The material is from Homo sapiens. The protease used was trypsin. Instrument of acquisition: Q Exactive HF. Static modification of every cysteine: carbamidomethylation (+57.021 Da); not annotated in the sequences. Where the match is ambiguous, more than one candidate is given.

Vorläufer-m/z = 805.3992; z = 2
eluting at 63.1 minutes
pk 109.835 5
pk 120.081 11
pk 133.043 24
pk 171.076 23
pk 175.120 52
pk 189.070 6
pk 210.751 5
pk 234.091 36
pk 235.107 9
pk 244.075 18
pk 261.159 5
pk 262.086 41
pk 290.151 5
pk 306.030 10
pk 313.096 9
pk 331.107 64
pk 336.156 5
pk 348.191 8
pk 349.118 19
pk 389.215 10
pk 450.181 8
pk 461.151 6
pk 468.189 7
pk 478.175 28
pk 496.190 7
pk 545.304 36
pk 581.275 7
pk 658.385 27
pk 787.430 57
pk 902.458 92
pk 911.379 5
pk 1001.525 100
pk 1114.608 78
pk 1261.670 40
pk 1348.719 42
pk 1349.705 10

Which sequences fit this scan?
{"CTSFLVDELGVVDR": "99%"}

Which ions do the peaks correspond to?
120.081,imm. F
133.043,a1
175.120,y1
234.091,a2
235.107,internal SF
244.075,b2-H2O
261.159,internal FL
262.086,b2
290.151,y2
331.107,b3-H2O
336.156,internal TSF
348.191,internal SFL
349.118,b3
389.215,y3
468.189,a4
478.175,b4-H2O
496.190,b4
545.304,y5
658.385,y6
787.430,y7
902.458,y8
1001.525,y9
1114.608,y10
1261.670,y11
1348.719,y12